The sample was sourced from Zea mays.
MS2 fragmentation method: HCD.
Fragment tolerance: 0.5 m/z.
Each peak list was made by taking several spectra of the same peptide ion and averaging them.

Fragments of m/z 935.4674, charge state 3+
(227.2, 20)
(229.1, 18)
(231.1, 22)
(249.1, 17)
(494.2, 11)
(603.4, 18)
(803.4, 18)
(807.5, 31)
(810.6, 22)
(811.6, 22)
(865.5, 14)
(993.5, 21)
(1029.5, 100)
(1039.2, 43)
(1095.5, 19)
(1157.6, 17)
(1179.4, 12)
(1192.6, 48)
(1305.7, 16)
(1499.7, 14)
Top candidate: KVHVDDIGETEFEIYPEEITEAIK
Probability correct: 90%
Modified residues: none
Theoretical neutral mass: 2803.3804 Da
Matched intensity: 57%
Cleavages seen: 7 of 23
Order taken from the database: K1-I7, G8-E9, T10-E13, P16-E17, E18-T20, E21-K24
Assigned peaks: {"231.1": "y4²⁺", "803.4": "y7 +EIT", "1029.5": "y9 +PE", "1192.6": "y10 +Y", "1305.7": "y11 +I", "807.5": "b7", "993.5": "b9 +GE", "1499.7": "b13", "603.4": "b11-H2O²⁺"}